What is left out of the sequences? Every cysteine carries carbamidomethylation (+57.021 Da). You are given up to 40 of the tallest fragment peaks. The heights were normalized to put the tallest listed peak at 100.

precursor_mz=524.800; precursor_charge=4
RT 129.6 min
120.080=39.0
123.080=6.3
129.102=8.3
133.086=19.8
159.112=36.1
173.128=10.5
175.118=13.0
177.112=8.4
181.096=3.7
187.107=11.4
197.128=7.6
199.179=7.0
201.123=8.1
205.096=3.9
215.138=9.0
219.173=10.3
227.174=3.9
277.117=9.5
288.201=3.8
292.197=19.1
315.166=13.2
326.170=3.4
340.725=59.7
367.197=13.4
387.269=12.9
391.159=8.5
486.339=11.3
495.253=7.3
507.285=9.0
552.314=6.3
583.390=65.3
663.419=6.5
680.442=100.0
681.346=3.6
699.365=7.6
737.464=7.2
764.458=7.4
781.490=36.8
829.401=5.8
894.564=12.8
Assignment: SVQPTVSLGGFEITPPVVLR
How sure: 90%
Share of listed intensity explained: 82%
Backbone bonds with an ion: 11 of 19
Protein: Nucleophosmin (NPM1, P06748)
Residues: 82-101
Taxon: Homo sapiens
Measured neutral mass: 2095.171 Da
Order not shown by the fragments: S1-V2, P4-S7, L8-E12
Explained peaks:
ion	m/z
F immonium	120.080
a2	159.112
int TV-CO	173.128
y1	175.118
b2	187.107
int PV	197.128
int TV	201.123
int GF	205.096
int IT	215.138
int FE	277.117
y2	288.201
y5^2+	292.197
b3	315.166
y6^2+	340.725
y3	387.269
int GGFE	391.159
y4	486.339
b5-H2O	495.253
y5	583.390
y6-NH3	663.419
y6	680.442
b7	699.365
y7-NH3	764.458
y7	781.490
y8	894.564

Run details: Sample from Homo sapiens. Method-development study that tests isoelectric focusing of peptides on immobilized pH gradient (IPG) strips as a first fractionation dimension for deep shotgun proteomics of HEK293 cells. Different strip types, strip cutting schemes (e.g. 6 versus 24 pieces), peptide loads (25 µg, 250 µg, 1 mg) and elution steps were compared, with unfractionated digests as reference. Spectra were acquired by HCD fragmentation.